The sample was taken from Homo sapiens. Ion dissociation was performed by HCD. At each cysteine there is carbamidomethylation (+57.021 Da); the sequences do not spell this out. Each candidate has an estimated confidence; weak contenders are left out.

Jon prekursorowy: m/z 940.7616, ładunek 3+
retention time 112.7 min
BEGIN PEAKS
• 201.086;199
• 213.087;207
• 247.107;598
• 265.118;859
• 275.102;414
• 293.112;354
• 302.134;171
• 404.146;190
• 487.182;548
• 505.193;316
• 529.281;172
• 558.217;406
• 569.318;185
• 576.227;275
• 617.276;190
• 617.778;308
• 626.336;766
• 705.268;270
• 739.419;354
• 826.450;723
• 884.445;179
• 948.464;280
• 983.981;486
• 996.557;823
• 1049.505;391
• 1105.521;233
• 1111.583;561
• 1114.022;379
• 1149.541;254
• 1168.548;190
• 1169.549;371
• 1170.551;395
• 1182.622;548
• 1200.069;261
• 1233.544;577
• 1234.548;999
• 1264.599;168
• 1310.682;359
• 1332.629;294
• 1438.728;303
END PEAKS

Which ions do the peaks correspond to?
| m/z | ion |
|---|---|
| 569.318 | y5 |
| 626.336 | y6 |
| 739.419 | y7 |
| 826.450 | y8 |
| 996.557 | y10 |
| 1111.583 | y11 |
| 1182.622 | y12 |
| 1310.682 | y13 |
| 1438.728 | y14 |
| 948.464 | y18++ |
| 983.981 | y19++ |
| 1049.505 | y20++ |
| 1114.022 | y21++ |
| 1149.541 | y22++ |
| 1200.069 | y23++ |
| 293.112 | b2 |
| 275.102 | b2-H2O |
| 404.146 | b3-H2O |
| 505.193 | b4-H2O |
| 576.227 | b5-H2O |
| 705.268 | b6-H2O |
| 265.118 | a2 |
| 201.086 | internal-AE |
| 302.134 | internal-ETA |

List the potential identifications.
- EYETAEMAEEAQQQADGLSLGGSHLR | 99%

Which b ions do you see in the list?
b2.

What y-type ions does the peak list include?
y5, y6, y7, y8, y10, y11, y12, y13, y14, y18, y19, y20, y21, y22 and y23.

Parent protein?
Ribonucleoprotein PTB-binding 1 (RAVER1, Q8IY67), residues 268 to 293.

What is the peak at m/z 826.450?
Identity of m/z 826.450: y8 - the last 8 residues (SLGGSHLR), charge 1+.